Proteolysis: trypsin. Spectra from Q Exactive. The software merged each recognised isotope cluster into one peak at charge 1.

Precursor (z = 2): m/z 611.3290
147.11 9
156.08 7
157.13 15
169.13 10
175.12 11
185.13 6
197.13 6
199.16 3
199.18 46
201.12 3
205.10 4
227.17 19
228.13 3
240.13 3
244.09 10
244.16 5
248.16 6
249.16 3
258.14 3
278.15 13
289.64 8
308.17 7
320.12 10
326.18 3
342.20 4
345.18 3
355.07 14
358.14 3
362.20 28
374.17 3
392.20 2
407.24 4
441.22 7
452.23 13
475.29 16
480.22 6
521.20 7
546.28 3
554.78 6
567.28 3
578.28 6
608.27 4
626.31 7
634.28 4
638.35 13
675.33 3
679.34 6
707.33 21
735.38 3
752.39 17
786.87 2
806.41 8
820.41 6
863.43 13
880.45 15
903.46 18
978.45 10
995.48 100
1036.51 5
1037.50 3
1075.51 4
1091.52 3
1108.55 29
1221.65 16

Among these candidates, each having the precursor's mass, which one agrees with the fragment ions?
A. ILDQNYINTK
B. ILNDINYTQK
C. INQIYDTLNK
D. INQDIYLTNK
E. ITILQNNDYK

The answer is ILDQNYINTK, option A. Matches among the b and y ions: 12 for A, 6 for B, 5 for C, 7 for D and 3 for E.

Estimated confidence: 0.99
Peaks accounted for: 147.11 y1 | 248.16 y2 | 362.20 y3 | 475.29 y4 | 638.35 y5 | 752.39 y6 | 880.45 y7 | 995.48 y8 | 1108.55 y9 | 554.78 y9(2+) | 227.17 b2 | 342.20 b3 | 345.18 y3-NH3 | 863.43 y7-NH3 | 978.45 y8-NH3 | 567.28 b5-NH3 | 199.18 a2 | 228.13 internal IN | 244.09 internal DQ | 358.14 internal DQN | 521.20 internal DQNY